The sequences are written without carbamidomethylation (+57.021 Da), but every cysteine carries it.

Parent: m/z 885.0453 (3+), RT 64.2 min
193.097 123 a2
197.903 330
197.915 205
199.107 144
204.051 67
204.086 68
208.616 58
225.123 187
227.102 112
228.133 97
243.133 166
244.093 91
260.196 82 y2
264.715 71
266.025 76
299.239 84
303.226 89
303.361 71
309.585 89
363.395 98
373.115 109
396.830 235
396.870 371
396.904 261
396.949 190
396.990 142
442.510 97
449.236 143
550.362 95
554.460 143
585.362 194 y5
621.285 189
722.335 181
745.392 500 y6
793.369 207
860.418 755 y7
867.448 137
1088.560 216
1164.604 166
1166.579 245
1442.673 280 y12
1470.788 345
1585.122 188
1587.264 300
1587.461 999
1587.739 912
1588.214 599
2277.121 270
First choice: GYSEEDNTWEPEENLDCPDLIK - 60%
Observed mass: 2652.114 Da

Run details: In terms of species, the sample is from Schistosoma mansoni. Protease: trypsin. Analysis was carried out on Q Exactive HF.